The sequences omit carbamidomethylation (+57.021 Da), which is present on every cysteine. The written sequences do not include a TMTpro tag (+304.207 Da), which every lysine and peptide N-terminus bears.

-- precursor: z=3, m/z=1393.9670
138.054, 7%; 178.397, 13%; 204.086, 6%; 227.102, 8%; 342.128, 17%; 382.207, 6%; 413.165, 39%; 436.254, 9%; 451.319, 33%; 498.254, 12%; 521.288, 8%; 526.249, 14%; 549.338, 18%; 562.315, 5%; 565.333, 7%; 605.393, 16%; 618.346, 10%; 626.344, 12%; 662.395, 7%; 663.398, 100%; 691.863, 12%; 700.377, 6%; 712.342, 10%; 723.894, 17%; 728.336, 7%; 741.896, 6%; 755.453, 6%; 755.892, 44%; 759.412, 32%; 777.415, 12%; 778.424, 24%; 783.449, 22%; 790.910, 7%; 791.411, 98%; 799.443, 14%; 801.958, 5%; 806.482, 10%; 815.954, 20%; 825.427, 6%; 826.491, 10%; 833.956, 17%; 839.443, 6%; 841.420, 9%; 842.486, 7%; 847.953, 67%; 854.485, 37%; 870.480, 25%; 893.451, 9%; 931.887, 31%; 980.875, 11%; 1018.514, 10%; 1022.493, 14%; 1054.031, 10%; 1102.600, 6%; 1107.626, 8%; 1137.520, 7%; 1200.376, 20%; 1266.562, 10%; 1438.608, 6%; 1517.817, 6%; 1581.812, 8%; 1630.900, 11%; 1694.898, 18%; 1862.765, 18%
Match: MLPHAPGVQM[+15.9949]QAIPEDAIPEES[+79.9663]GDEDEDDPDK
Assignment confidence: 98%
PTMs: oxidation on M10 and phosphorylation on S22
Error: -1.0 ppm
Bond coverage: 21 of 31
Species: Homo sapiens
Residues whose order the peaks leave open: P3-H4, P6-V8, P14-D16, P19-S22, G23-D24, P30-D31
Explained peaks:
663.40	y3
791.41	b12^2
847.95	b13^2
755.89	b11^2
413.17	internal PEDA
854.49	b5
451.32	y1
931.89	y14-H3PO4^2
778.42	y4
783.45	b4
1694.90	b13
549.34	b2
1862.77	y14-H3PO4
342.13	internal PED
1022.49	y6
526.25	internal PEDAI
691.86	b10^2
980.88	y14^2
1630.90	b13-CH4SO
1266.56	y8
1018.51	b16^2
826.49	a5
618.35	b9^2
1054.03	b17^2
893.45	y5
436.25	b1
227.10	internal PE
1581.81	b12
1107.63	b8
1137.52	y7
839.44	b13-NH3^2
1438.61	y10
382.21	internal PGVQ
755.45	a4
1517.82	b12-CH4SO

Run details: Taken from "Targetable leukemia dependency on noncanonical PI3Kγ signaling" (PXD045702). The sample was taken from Homo sapiens. Sample conditions: extract: phosphopeptide enrichment (Fe-NTA). Proteolytic enzyme: trypsin. Instrument: Orbitrap Fusion Lumos (fragmentation by HCD).